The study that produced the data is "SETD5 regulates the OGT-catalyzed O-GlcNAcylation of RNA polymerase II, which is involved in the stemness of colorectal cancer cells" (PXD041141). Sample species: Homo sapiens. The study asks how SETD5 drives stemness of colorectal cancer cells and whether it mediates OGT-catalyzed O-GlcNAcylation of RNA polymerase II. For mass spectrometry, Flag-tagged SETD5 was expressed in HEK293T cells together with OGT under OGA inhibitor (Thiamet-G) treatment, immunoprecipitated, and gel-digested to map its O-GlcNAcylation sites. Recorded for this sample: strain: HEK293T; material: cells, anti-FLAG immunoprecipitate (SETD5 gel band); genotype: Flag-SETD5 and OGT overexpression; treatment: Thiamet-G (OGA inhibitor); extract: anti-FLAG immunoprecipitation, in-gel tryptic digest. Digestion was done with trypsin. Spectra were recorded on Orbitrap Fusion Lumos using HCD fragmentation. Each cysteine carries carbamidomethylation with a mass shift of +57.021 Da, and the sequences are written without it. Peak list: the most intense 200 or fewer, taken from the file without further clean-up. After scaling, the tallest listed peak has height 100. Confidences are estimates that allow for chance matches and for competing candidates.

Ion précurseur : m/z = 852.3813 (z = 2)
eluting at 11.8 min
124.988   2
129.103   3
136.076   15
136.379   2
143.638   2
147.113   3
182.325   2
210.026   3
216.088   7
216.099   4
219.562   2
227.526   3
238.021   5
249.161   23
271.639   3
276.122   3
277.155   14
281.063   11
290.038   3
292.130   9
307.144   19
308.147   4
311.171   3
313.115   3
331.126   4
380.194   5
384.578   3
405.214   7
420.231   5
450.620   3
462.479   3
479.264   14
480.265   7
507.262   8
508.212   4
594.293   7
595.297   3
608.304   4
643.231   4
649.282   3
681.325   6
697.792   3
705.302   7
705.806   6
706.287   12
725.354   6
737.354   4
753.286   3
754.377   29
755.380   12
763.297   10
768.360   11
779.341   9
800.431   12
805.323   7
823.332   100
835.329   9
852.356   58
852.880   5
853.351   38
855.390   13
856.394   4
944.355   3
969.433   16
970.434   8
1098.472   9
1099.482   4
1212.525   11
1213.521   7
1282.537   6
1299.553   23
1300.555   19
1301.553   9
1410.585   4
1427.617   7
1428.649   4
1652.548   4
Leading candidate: LYQSNENSSSSSICK
Confidence: 99%
Modified residues: only the fixed ones; Formula: C68H110N20O29S; Error: +0.7 ppm; Matched intensity: 39%; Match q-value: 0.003; From protein: Histone-lysine N-methyltransferase SETD5 (SETD5, Q9C0A6); Position in protein: 808-822; Species: Homo sapiens; Specificity: one end was not made by the enzyme; Residues whose order the peaks leave open: L1-Y2
Peak assignments:
y1-H2O	129.10
Y immonium	136.08
y1	147.11
a2	249.16
b2	277.16
y2	307.14
y2 13C	308.15
internal SNE-H2O	313.12
internal SNE	331.13
b3	405.21
y3	420.23
y4	507.26
y5	594.29
y5 13C	595.30
y6	681.33
y13-H2O^2	705.30
y13-H2O^2 13C	705.81
y7	768.36
y8	855.39
y8 13C	856.39
y9	969.43
y9 13C	970.43
y10	1098.47
y10 13C	1099.48
y11	1212.53
y11 13C	1213.52
y12-NH3	1282.54
y12	1299.55
y12 13C	1300.56
y12 13C2	1301.55
y13-NH3	1410.59
y13	1427.62